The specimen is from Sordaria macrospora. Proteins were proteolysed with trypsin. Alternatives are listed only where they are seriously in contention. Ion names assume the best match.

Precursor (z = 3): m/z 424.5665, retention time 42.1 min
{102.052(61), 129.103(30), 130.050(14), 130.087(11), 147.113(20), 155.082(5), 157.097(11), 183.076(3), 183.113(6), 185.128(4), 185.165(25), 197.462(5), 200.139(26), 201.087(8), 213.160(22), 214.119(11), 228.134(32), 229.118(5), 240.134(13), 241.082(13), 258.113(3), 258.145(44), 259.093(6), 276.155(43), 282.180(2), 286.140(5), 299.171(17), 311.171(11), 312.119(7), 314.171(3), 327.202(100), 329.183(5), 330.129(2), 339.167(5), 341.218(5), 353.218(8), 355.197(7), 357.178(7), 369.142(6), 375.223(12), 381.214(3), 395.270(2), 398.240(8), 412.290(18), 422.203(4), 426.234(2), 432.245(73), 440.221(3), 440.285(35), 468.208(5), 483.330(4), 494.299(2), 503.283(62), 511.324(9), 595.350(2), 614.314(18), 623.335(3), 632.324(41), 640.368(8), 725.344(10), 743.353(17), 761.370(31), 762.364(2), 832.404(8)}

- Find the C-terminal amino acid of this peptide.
  K (lysine).

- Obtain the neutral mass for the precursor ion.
  The expression (m/z − 1.00728) × 3 evaluates to 1270.678 Da.

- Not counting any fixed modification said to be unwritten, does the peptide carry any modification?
  Modifications to report: none.

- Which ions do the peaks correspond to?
  y1 +K 147.113; y2 +E 276.155; y3 +V 375.223; y4 +G 432.245; y5 +A 503.283; y6 +E 632.324; y7 +E 761.370; y8 +A 832.404; b2 +LV 213.160; b3 +N 327.202; b4 +L 440.285; b5 +A 511.324; b6 +E 640.368; y1-H2O 129.103; y1-NH3 130.087; y2-H2O 258.145; y6-H2O 614.314; y7-H2O 743.353; b5-NH3 494.299; b6-NH3 623.335; a2 185.165; a4 412.290; a5 483.330; int GV 157.097; int AE-H2O 183.076; int LA 185.128; int NL-CO 200.139; int AE 201.087; int VN 214.119; int NL 228.134; int VE 229.118; int EE-H2O 241.082; int EE 259.093; int GVE 286.140; int NLA 299.171; int AEE-H2O 312.119; int LAE 314.171; int AEE 330.129; int EAGV 357.178; int VNLA 398.240

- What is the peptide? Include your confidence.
  1. LVNLAEEAGVEK (firm, 99%)

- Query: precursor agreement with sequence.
  Computed m/z 424.5662, giving +0.6 ppm error.